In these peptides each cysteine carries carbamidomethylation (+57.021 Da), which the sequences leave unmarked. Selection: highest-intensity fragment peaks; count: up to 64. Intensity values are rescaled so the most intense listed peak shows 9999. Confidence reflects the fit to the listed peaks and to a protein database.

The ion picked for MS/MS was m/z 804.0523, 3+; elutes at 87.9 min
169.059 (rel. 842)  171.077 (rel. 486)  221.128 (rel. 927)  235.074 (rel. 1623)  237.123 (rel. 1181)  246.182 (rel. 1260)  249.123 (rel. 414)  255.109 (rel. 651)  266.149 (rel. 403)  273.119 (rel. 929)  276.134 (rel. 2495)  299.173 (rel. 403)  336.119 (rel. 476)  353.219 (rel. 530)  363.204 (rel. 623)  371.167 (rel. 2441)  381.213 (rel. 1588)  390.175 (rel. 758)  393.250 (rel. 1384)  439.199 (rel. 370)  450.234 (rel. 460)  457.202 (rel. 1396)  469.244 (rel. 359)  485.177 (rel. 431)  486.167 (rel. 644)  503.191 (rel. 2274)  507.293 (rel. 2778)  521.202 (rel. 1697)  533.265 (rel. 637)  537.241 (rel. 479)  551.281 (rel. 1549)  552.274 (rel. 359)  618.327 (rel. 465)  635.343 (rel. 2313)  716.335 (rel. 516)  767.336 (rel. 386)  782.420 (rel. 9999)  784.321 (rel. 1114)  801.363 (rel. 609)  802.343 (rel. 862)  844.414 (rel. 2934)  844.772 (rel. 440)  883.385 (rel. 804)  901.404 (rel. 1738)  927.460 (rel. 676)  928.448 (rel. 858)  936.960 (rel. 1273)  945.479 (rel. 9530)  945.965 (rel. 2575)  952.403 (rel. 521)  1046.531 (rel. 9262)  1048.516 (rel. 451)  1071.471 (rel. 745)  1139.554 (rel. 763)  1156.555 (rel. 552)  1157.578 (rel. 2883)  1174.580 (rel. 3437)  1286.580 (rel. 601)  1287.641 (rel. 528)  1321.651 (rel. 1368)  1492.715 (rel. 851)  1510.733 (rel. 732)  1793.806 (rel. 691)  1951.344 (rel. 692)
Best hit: GQSM[Oxidation]TPPSVSTFQTYFQNFVK - firm
PTMs: oxidation on M4
Molecular formula: C109H160N26O34S
Calculated mass: 2409.1311 Da
Mass error: +1.6 ppm
Species: Sordaria macrospora
Order not fixed by the main ion series: G1-S3, M4-T5, P6-S8, S10-T11, V20-K21
Fragment assignments: 246.182 (y(2)), 393.250 (y(3)), 507.293 (y(4)), 635.343 (y(5)), 782.420 (y(6)), 945.479 (y(7)), 1046.531 (y(8)), 1174.580 (y(9)), 1321.651 (y(10)), 273.119 (b(3)), 521.202 (b(5)), 802.343 (b(8)), 901.404 (b(9)), 618.327 (y(5)-NH3), 928.448 (y(7)-NH3), 1157.578 (y(9)-NH3), 1492.715 (y(12)-NH3), 936.960 (y(16)-NH3++), 169.059 (b(2)-NH3), 255.109 (b(3)-H2O), 457.202 (b(5)-CH4SO), 503.191 (b(5)-H2O), 784.321 (b(8)-H2O), 883.385 (b(9)-H2O), 1071.471 (b(11)-H2O), 221.128 (int(TF-CO)), 235.074 (int(SM[Oxidation])), 249.123 (int(TF)), 276.134 (int(FQ)), 336.119 (int(SM[Oxidation]T)), 381.213 (int(PPSV)), 390.175 (int(FQN)), 439.199 (int(YFQ)), 537.241 (int(FQNF))

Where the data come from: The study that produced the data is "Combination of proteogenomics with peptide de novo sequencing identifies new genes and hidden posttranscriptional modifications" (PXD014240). The material is from Sordaria macrospora. Sample details: strain: R19027 (wild type); genotype: wild type; genome: PRJNA391581; material: mycelium; time: 7 days; medium: BMM liquid medium; method: trypsin digestion, pH 8. For digestion, trypsin was used.